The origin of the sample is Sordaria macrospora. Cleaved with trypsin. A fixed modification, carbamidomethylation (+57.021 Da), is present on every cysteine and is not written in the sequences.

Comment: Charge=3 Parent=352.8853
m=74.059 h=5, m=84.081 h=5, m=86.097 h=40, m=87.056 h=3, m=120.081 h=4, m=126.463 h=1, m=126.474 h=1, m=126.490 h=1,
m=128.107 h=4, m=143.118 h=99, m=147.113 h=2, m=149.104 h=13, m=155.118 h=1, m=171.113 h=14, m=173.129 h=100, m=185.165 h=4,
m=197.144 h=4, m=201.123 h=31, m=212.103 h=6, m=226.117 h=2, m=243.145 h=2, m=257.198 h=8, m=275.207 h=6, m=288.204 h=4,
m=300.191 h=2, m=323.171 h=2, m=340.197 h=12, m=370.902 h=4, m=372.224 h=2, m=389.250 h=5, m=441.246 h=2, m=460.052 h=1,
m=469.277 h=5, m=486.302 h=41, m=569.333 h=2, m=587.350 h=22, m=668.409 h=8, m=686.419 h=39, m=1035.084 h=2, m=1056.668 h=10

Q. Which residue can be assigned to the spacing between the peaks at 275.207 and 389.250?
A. Observed 114.043, residue mass 114.043, matched to asparagine (N).

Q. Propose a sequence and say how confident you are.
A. GISIVTPNKK (prob. 99%)

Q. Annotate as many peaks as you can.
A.
| m/z | ion |
|---|---|
| 147.11 | y1 |
| 74.06 | y1 2+ |
| 275.21 | y2 |
| 389.25 | y3 |
| 486.30 | y4 |
| 587.35 | y5 |
| 686.42 | y6 |
| 171.11 | b2 |
| 257.20 | y2-H2O |
| 372.22 | y3-NH3 |
| 469.28 | y4-NH3 |
| 569.33 | y5-H2O |
| 143.12 | a2 |
| 173.13 | int(IS-CO) |
| 201.12 | int(IS) |
| 212.10 | int(PN) |
| 243.15 | int(NK) |
| 300.19 | int(SIV) |
| 340.20 | int(PNK) |
| 441.25 | int(TPNK) |
| 84.08 | immonium K-NH3 |
| 86.10 | immonium L/I |
| 87.06 | immonium N |

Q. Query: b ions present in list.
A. b2.

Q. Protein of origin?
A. Homoserine dehydrogenase (SMACR_06351, A0A8S8ZYU5), residues 113 to 122.

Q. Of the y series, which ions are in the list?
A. y1, y2, y3, y4, y5 and y6.